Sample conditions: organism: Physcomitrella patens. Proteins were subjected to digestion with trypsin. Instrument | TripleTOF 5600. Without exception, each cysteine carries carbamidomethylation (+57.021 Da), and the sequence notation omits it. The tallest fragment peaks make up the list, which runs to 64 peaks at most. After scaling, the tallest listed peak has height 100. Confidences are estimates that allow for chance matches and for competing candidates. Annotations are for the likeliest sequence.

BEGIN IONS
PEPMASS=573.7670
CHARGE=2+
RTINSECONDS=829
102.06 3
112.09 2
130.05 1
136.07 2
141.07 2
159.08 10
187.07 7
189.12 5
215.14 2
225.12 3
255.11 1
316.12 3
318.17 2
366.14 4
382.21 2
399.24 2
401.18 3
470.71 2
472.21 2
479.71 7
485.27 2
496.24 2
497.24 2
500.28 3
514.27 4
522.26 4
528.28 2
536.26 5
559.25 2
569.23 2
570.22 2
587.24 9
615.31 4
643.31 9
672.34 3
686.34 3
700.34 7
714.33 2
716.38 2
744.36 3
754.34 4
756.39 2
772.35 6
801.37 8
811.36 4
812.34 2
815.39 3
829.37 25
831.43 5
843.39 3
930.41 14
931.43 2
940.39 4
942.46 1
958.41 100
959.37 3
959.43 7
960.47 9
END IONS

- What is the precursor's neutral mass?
  1145.519 Da, which is the difference m/z − 1.00728 multiplied by 2.

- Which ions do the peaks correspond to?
  102.06 = E immonium, 159.08 = a(2), 187.07 = b(2), 189.12 = y(2), 316.12 = b(3), 318.17 = y(3), 399.24 = internal RLE, 401.18 = internal EDR, 470.71 = b(8)-18^2+, 479.71 = b(8)^2+, 528.28 = internal RLEE, 536.26 = b(9)^2+, 559.25 = a(5), 569.23 = b(5)-18, 570.22 = b(5)-17, 587.24 = b(5), 672.34 = a(6), 700.34 = b(6), 716.38 = y(6), 801.37 = a(7), 811.36 = b(7)-18, 812.34 = b(7)-17, 829.37 = b(7), 831.43 = y(7), 930.41 = a(8), 940.39 = b(8)-18, 942.46 = y(8)-18, 958.41 = b(8), 960.47 = y(8)

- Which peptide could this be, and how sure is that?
  DAEDRLEELG, probability 0.99